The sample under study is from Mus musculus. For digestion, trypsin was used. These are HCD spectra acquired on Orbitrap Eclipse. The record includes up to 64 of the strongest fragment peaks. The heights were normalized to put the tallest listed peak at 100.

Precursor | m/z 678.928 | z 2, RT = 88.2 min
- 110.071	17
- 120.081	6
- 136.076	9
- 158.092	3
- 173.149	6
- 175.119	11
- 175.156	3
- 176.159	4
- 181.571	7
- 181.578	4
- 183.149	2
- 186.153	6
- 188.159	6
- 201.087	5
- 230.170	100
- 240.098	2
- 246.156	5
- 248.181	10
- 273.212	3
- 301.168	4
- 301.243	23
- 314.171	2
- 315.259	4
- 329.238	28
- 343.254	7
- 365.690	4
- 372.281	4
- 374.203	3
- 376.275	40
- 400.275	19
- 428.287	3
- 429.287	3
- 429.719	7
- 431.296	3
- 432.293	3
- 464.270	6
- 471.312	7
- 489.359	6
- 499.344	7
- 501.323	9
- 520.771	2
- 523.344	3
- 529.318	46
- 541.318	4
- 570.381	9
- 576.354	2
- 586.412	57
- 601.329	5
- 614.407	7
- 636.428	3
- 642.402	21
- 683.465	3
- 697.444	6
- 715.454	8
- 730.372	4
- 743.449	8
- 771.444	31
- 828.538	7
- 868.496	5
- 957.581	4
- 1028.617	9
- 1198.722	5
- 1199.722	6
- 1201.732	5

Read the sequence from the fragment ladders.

The precursor, m/z 678.928 with charge state 2+, has neutral mass 1355.841 Da.

The y ladder begins at 19.018 (water plus a proton) and is read from the C-terminus:
y1 376.275: +357.257 = K(+229.16)
y2 489.359: +113.084 = L/I
y3 586.412: +97.053 = P
y4 715.454: +129.042 = E
y5 828.538: +113.084 = L/I
y6 957.581: +129.043 = E
y7 1028.617: +71.036 = A
From the last y ion up to MH+: 328.23 = V with the terminal +229.16

b series, N-terminal residue first, counted from a proton (1.007):
b1 329.238: +328.231 = V with the terminal +229.16
b2 400.275: +71.037 = A
b3 529.318: +129.043 = E
b4 642.402: +113.084 = L/I
b5 771.444: +129.042 = E
b6 868.496: +97.052 = P
Last b ion to MH+ minus water: 470.34 = possibly K(+229.16) + L/I

It matches (+229.16)-VAELEPLK(+229.16), which is 1355.843 Da by calculation. Note that the steps do not separate L from I.

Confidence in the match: almost certain, 99%
Peaks accounted for: 376.275 y1, 489.359 y2, 586.412 y3, 715.454 y4, 828.538 y5, 957.581 y6, 1028.617 y7, 329.238 b1, 400.275 b2, 529.318 b3, 642.402 b4, 771.444 b5, 868.496 b6, 697.444 y4-H2O, 301.243 a1, 372.281 a2, 501.323 a3, 614.407 a4, 743.449 a5, 201.087 internal-AE, 314.171 internal-AEL, 230.170 tag ion